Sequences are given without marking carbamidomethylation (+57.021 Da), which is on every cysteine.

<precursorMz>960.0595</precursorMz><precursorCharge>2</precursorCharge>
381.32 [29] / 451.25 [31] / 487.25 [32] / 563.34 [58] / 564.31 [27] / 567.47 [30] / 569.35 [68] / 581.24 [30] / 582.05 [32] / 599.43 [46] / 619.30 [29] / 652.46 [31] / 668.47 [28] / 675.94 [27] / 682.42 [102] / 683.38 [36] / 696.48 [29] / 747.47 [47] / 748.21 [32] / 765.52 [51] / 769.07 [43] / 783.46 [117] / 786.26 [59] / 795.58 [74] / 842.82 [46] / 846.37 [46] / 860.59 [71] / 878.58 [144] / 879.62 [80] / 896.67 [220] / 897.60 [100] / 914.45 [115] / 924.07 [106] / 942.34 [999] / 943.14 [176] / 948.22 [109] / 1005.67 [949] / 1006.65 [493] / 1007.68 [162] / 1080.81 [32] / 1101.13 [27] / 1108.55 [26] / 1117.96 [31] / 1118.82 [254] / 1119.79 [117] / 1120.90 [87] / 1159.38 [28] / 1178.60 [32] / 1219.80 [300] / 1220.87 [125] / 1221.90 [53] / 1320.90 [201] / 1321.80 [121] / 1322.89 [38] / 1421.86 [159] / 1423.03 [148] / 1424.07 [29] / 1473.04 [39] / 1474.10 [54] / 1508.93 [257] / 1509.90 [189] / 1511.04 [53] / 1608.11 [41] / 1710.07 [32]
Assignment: LPTVSTTTIPILLSTYAK (0.99)
Mods: none; Chemical formula: C89H151N19O27; Mass error: +0.9 ppm; Explained intensity: 57%; Cleavages seen: 10 of 17; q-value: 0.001; Observed mass: 1918.104 Da
Annotated peaks:
1005.67,y9
1006.65,y9 iso1
1219.80,y11
1508.93,y14
1118.82,y10
896.67,b9-H2O
1320.90,y12
1509.90,y14 iso1
1421.86,y13
1423.03,y13 iso1
1220.87,y11 iso1
1321.80,y12 iso1
1119.79,y10 iso1
783.46,b8-H2O
914.45,b9
682.42,y6 or b7-H2O
897.60,b9-H2O iso1
795.58,y7
569.35,y5
599.43,b6
1608.11,y15
381.32,y3

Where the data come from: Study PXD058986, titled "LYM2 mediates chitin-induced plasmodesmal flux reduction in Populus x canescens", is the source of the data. The specimen is from Populus tremula x Populus alba. The sample: strain: INRA 717-1B4; material: leaf; extract: chitin bead affinity pull-down, SDS-PAGE gel slice in-gel tryptic digest. Protease used: trypsin. Instrument | LTQ Orbitrap Velos. MS2 resolution: low (0.5 m/z tolerance).